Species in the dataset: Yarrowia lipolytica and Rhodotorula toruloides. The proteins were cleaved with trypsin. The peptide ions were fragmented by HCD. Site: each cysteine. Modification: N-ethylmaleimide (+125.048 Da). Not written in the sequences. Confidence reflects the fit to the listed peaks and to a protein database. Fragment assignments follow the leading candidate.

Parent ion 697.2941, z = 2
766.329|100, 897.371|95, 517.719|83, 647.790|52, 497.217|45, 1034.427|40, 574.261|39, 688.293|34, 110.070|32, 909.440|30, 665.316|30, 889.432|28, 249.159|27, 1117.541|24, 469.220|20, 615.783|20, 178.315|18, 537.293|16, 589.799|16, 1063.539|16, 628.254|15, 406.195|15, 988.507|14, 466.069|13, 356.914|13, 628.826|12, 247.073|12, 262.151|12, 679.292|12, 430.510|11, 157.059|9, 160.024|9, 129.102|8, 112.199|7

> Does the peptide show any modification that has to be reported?
No modifications to list.

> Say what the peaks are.
ion	m/z
imm(H)	110.070
b2	247.073
y2	262.151
a4	469.220
b4	497.217
y10^2+	517.719
y11^2+	574.261
b5	628.254
y7	679.292
prec-H2O^2+	688.293
y8	766.329
y9	897.371
y10	1034.427

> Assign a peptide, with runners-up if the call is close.
DMLHMSSSGGESR
ID confidence: 99%
Other candidates: -

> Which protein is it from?
BY PROTMAP: gi|472586646|gb|EMS24165.1| arrestin/PY protein 1 [Rhodosporidium toruloides NP11] gi|647398058|emb|CDR41665.1| RHTO0S06e03994g1_1 [Rhodosporidium toruloides] (FGENESH: predicted gene_3.343, A0A0K3CFP9, Rhodotorula toruloides), residues 669 to 681.

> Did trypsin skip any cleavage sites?
It has none.

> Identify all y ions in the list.
y2, y7, y8, y9, y10 and y11.

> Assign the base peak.
m/z 766.329 represents y8, namely the last 8 residues (SSSGGESR), charge 1+.